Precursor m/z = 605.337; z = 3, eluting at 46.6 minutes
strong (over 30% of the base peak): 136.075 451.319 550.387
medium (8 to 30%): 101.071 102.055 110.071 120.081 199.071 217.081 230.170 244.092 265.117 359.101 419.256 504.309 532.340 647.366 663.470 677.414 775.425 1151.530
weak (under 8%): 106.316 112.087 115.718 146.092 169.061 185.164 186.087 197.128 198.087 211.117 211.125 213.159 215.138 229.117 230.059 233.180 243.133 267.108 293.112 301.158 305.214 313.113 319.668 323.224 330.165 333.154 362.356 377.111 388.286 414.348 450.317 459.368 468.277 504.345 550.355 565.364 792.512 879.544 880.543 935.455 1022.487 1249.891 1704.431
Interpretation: [+304.2071]-NIDQC[+57.0215]SEIVK[+304.2071] (confidence 99%)
PTMs: a TMTpro tag on the N-terminus, carbamidomethylation on C5 and a TMTpro tag on K10
Elemental formula: C65[13C]14H134N16[15N]4O25S
Bonds covered: 9 of 9
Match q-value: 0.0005
Protein: DNA repair protein RAD50 (RAD50, Q92878)
Protein positions: 1292-1301
Ion assignments:
101.071: imm(Q)
102.055: imm(E)
185.164: int. IV-CO
199.071: int. SE-H2O
213.159: int. IV
215.138: int. EI-CO
217.081: int. SE
229.117: int. ID
243.133: int. EI
244.092: int. DQ
305.214: tag ion
330.165: int. SEI
359.101: int. C[+57.0215]SE-H2O
377.111: int. C[+57.0215]SE
419.256: b1
451.319: y1
504.345: a2
532.340: b2
550.387: y2
647.366: b3
663.470: y3
775.425: b4
792.512: y4
879.544: y5
880.543: y5 M+1
935.455: b5
1022.487: b6
1151.530: b7

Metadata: Taxon: Homo sapiens. Conditions of this sample: run type: fraction series; extract: whole proteome (no phospho-enrichment); tmt channels: vehicle (DMSO) or ALK inhibitor (AL1), monoculture or coculture with fibroblasts, 4 replicates each; fraction: 11. Peptides were generated by digestion with trypsin. Instrument used: Q Exactive. Fragmentation used: HCD.